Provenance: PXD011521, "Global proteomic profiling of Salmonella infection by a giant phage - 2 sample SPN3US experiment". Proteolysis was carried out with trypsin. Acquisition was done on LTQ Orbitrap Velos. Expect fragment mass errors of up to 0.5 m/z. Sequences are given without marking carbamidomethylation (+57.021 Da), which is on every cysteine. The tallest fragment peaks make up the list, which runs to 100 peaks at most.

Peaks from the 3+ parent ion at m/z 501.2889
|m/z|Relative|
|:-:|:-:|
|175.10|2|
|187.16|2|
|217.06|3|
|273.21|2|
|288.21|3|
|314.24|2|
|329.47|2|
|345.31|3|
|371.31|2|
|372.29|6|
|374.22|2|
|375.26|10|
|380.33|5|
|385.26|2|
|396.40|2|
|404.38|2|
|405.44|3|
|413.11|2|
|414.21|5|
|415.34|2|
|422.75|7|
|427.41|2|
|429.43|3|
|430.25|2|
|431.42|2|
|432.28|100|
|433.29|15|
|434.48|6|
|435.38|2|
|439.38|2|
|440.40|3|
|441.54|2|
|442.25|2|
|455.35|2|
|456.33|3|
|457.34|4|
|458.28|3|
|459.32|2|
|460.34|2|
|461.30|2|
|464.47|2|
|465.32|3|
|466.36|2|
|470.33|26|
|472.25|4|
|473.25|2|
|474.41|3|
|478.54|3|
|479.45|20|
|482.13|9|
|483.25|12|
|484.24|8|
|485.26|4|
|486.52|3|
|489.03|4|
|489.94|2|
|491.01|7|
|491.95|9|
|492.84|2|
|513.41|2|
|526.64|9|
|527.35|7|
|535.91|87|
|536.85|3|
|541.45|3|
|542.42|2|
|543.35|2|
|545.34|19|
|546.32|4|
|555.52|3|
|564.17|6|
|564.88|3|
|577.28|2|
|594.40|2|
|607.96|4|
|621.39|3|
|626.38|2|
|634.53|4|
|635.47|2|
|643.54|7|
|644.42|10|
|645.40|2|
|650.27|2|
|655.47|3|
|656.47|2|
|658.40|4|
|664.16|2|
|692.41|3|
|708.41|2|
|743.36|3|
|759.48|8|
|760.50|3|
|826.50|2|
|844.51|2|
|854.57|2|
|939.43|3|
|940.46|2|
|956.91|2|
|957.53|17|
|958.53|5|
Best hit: SETLNVVTLLGSLR
Posterior probability: 0.99
Modifications: none | Monoisotopic mass: 1500.8512 Da | Precursor error: -4.2 ppm | Explained intensity: 58%
Annotated peaks: [(432.28, "y4"), (535.91, "b10++"), (470.33, "b9-H2O++ or y9-H2O++"), (479.45, "y9++ or b9++"), (545.34, "y5"), (957.53, "b9 or y9"), (433.29, "y4 13C"), (644.42, "b6"), (375.26, "y3"), (759.48, "y7"), (643.54, "y12++"), (380.33, "y7++"), (546.32, "y5 13C"), (658.40, "y6"), (760.50, "y7 13C"), (743.36, "b7"), (288.21, "y2"), (217.06, "b2"), (645.40, "b6 13C")]